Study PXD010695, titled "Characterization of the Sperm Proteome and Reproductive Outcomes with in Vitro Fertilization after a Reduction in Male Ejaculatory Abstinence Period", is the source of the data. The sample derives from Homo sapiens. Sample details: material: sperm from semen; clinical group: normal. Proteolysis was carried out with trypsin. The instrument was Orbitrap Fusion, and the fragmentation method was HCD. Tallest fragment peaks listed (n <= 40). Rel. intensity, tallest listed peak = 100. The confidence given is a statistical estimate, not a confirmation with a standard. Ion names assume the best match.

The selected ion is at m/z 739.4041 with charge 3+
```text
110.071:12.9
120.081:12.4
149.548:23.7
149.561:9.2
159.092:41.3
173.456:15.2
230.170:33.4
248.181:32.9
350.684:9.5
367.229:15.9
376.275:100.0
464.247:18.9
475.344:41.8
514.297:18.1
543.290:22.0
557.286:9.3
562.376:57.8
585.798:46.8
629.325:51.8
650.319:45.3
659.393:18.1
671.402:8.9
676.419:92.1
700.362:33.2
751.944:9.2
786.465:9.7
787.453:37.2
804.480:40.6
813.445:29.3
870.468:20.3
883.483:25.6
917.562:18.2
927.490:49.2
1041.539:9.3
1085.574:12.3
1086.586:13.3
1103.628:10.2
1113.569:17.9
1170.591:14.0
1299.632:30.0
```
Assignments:
mz,ion
376.28,y1 +K[TMT6plex]
475.34,y2 +V
562.38,y3 +S
676.42,y4 +N
804.48,y5 +Q
917.56,y6 +L
1103.63,y8 +GE
367.23,b1 +[TMT6plex]-H
514.30,b2 +F
629.33,b3 +N[Deamidated]
700.36,b4 +A
350.68,b4(2+)
813.45,b5 +L
870.47,b6 +G
927.49,b7 +G
464.25,b7(2+)
1113.57,b8 +W
557.29,b8(2+)
1170.59,b9 +G
585.80,b9(2+)
1299.63,b10 +E
650.32,b10(2+)
659.39,y4-NH3
786.47,y5-H2O
787.45,y5-NH3
1085.57,a8
110.07,Imm-H
120.08,Imm-F
159.09,Imm-W
230.17,intact tag
1086.59,a8+i
First choice: [TMT6plex]-HFN[Deamidated]ALGGWGELQNSVK[TMT6plex] - firm, 99%
Mods: a TMT 6/10/11-plex tag on the N-terminus, deamidation on N3 and a TMT 6/10/11-plex tag on K16
Formula: C95[13C]8H156N24[15N]2O28
Precursor error: +5.1 ppm
Bond coverage: 15 of 15
Neutral mass: 2215.190 Da